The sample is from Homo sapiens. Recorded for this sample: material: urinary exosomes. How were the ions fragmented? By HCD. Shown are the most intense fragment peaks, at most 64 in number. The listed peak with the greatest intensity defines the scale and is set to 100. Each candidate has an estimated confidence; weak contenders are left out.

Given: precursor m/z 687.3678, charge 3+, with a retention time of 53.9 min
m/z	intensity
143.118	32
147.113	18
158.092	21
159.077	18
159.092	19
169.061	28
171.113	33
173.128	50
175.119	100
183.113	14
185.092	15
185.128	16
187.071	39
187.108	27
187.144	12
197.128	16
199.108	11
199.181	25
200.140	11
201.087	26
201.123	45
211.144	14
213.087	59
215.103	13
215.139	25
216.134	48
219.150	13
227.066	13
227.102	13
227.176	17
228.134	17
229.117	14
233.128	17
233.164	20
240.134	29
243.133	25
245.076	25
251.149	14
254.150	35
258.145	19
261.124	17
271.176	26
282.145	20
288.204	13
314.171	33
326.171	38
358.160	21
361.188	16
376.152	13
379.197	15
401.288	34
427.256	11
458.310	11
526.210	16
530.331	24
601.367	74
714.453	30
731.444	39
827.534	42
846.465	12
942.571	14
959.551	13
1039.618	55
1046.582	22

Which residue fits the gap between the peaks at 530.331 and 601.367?
Here the gap is 71.036, a match for alanine (A) with its residue mass of 71.037.

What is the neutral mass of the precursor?
2059.082 Da. Working: subtract the proton mass 1.00728 from the m/z, then multiply by 3.

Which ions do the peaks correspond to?
y1 = 175.119; y2 = 288.204; y3 = 401.288; y4 = 530.331; y5 = 601.367; y6 = 714.453; y7 = 827.534; y8 = 942.571; y9 = 1039.618; b2 = 187.071; y1-NH3 = 158.092; y2-NH3 = 271.176; b2-H2O = 169.061; b3-H2O = 282.145; b5-H2O = 526.210; a2 = 159.077; int(IAE) = 314.171; int(PDL) = 326.171; int(LED) = 358.160; int(SKY-H2O) = 361.188; int(YPD) = 376.152; int(SKY) = 379.197; int(LIAE) = 427.256

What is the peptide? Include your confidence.
EGLEDVSKYPDLIAELLR
Conf.: secure

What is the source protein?
Dipeptidase 1 (DPEP1, P16444), residues 313 to 330.

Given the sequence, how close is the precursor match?
The calculated value is m/z 687.3685, and the resulting error is -1.1 ppm.

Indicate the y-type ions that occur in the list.
y1, y2, y3, y4, y5, y6, y7, y8 and y9.